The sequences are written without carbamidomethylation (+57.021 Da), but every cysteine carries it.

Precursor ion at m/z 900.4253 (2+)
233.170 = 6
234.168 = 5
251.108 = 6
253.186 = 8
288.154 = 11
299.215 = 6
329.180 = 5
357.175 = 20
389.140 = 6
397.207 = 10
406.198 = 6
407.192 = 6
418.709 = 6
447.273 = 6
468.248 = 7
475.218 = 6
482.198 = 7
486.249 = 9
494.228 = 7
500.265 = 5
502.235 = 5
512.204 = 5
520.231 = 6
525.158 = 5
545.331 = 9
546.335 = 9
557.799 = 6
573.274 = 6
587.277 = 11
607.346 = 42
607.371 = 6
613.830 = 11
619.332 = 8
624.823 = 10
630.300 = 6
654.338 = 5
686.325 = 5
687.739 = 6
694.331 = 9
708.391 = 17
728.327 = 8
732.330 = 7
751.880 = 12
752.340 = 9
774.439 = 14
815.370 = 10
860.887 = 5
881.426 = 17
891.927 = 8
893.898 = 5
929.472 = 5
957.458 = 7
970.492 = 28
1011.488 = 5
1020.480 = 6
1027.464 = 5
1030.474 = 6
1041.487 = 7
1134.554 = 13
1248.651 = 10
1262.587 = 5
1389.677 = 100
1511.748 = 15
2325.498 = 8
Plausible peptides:
1. SSLSYEYDFTPIYSK (confidence 0.90)
PTMs: none
Theoretical neutral mass: 1798.8301 Da
Error: +3.3 ppm
Bonds covered: 6 of 14
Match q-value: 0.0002
Protein match: Uncharacterized protein C9E9.15 (SPAC9E9.15, O14297)
Protein positions: 110-124
Protein's organism: Schizosaccharomyces pombe
Observed mass: 1798.836 Da
Peak assignments: {"397.207": "y3 +YSK", "607.346": "y5 +PI", "708.391": "y6 +T", "970.492": "y8 +DF", "1262.587": "y10 +EY", "288.154": "b3 +SSL", "357.175": "b4-H2O", "520.231": "b5-H2O"}

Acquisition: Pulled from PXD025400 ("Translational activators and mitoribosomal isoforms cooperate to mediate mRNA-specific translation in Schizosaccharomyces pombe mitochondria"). Sample organism: Schizosaccharomyces pombe 927. The study identifies translational activators (Cbp7, Cbp8) and partners controlling Cytb and Cox1 synthesis in fission yeast mitochondria. cMyc-tagged Cbp7, Mrh5 and Ppr4 were immunoprecipitated from mitochondrial extracts, with an untagged wild type as control, and co-purifying proteins were identified by LC-MS/MS. Sample details: material: mitochondria; extract: anti-cMyc immunoprecipitate. enzyme=trypsin. Measured on timsTOF Pro.